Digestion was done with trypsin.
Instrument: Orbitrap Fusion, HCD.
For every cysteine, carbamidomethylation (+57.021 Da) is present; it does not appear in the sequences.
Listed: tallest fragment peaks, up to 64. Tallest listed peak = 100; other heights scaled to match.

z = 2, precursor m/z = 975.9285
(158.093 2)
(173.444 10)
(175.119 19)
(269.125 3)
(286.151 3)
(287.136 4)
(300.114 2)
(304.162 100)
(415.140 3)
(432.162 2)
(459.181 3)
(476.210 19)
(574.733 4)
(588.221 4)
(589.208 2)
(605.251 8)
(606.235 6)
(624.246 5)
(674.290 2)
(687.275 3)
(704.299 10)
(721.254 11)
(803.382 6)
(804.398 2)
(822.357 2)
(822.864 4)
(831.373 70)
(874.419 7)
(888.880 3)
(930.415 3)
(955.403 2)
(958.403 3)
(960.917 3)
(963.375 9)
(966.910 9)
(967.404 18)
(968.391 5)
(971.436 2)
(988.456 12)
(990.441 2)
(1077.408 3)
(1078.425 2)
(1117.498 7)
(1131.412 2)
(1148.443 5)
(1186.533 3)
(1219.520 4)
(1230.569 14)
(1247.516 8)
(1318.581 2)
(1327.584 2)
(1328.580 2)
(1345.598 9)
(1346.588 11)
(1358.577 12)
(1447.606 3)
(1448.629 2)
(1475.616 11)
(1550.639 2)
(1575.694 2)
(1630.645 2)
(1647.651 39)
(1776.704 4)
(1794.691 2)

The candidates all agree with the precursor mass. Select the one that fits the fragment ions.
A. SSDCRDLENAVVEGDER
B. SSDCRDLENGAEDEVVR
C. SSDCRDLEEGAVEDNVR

Answer: A
The b and y ion matches total 21 for A, 12 for B and 10 for C.

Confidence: 99%
Peaks accounted for: 158.093 y1-NH3, 175.119 y1, 286.151 y2-H2O, 287.136 y2-NH3, 304.162 y2, 432.162 int DCR, 459.181 y4-NH3, 476.210 y4, 574.733 b10++, 588.221 b5-H2O, 589.208 b5-NH3, 605.251 y5, 606.235 b5, 687.275 y6-NH3, 721.254 b6, 803.382 y7, 822.357 y14-H2O++, 822.864 y14-NH3++, 831.373 y14++, 874.419 y8, 888.880 b16++, 963.375 b8, 966.910 precursor-H2O++, 967.404 precursor-NH3++, 971.436 y9-NH3, 988.456 y9, 1077.408 b9, 1117.498 y10, 1131.412 b10-NH3, 1148.443 b10, 1219.520 a11, 1230.569 y11, 1247.516 b11, 1327.584 y12-H2O, 1328.580 b12-H2O, 1345.598 y12, 1346.588 b12, 1475.616 b13, 1630.645 b15-NH3, 1647.651 b15, 1776.704 b16